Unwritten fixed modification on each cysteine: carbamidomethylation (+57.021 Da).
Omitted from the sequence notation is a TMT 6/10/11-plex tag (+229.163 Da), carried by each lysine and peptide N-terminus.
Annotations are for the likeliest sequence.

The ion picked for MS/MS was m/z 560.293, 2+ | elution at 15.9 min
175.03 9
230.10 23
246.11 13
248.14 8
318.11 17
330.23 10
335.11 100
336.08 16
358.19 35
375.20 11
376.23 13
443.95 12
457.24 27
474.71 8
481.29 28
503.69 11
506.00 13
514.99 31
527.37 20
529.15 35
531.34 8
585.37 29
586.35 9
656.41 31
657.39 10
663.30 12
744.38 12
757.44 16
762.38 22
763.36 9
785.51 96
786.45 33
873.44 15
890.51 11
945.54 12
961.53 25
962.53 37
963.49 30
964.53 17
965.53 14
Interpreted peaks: 175.03 (y1 +R), 335.11 (y2 +C), 663.30 (y5 +QAE), 762.38 (y6 +V), 358.19 (b1 +Q), 457.24 (b2 +V), 585.37 (b3 +Q), 656.41 (b4 +A), 785.51 (b5 +E), 945.54 (b6 +C), 318.11 (y2-17), 744.38 (y6-18), 330.23 (a1), 586.35 (b3 M+1), 657.39 (b4 M+1), 763.36 (y6 M+1), 786.45 (b5 M+1)
Best match: QVQAECR
Estimated confidence: almost certain, 99%
Share of listed intensity explained: 53% | Bonds covered: 6 of 6 | Order taken from the database: none

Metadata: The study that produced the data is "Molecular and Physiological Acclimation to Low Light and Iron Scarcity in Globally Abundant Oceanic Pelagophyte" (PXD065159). The specimen is from Pelagomonas calceolata. The sample: strain: CCMP1756; material: cells; medium: Aquil synthetic seawater; mixed conditions: iron replete, deplete and resupply at high and low light, day and night, plus pooled reference; fraction: 9. The digesting enzyme was trypsin. Which instrument and fragmentation? LTQ Orbitrap Velos and CID. MS2 resolution: low (0.5 m/z tolerance).